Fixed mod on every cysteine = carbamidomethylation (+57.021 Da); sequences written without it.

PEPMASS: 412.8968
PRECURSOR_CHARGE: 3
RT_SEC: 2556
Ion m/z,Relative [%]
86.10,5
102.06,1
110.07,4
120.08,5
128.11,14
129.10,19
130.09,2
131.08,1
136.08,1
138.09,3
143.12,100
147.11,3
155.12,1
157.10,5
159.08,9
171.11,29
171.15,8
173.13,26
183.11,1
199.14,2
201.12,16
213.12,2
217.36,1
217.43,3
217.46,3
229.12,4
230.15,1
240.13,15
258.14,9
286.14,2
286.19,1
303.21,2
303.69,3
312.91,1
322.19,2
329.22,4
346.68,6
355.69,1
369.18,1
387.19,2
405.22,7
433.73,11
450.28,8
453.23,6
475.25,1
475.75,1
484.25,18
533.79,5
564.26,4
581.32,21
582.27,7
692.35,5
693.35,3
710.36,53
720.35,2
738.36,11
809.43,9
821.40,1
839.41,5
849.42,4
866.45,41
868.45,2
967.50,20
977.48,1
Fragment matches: 147.11 (y1 +K) | 303.21 (y2 +R) | 450.28 (y3 +F) | 581.32 (y4 +M) | 710.36 (y5 +E) | 355.69 (y5++) | 809.43 (y6 +V) | 405.22 (y6++) | 866.45 (y7 +G) | 433.73 (y7++) | 967.50 (y8 +T) | 484.25 (y8++) | 533.79 (y9++ +V) | 171.11 (b2 +AV) | 129.10 (y1-H2O) | 130.09 (y1-NH3) | 286.19 (y2-NH3) | 692.35 (y5-H2O) | 346.68 (y5-H2O++) | 475.25 (y8-H2O++) | 143.12 (a2) | 131.08 (int. TG-CO) | 157.10 (int. GV) | 159.08 (int. TG) | 171.15 (int. VV-CO) | 173.13 (int. VT-CO) | 183.11 (int. VT-H2O) | 199.14 (int. VV) | 201.12 (int. VT) | 229.12 (int. VE) | 240.13 (int. VTG-H2O) | 258.14 (int. VTG) | 286.14 (int. GVE) | 387.19 (int. TGVE) | 564.26 (int. EMFR) | 102.06 (immonium E) | 120.08 (immonium F) | 475.75 (y8-H2O++ isotope)
ID: AVVTGVEMFRK
Probability: 0.99
Mods: none | Chemical formula: C55H93N15O15S | Monoisotopic mass: 1235.6696 Da | Matched intensity: 84% | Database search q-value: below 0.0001 | From protein: Elongation factor Tu (tuf, P72483) | Location: 258-268 | Taxon: Streptococcus mutans

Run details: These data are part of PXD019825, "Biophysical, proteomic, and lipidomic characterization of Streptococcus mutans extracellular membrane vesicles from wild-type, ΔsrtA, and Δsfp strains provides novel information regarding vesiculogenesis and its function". Organism(s): Streptococcus mutans serotype C. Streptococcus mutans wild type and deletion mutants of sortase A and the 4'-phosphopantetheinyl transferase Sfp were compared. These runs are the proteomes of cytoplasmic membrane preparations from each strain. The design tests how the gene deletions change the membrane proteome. Sample details: material: cytoplasmic membrane; medium: Terleckyj defined medium; genotype: wild type. Enzyme: trypsin. Instrument of acquisition: Q Exactive HF.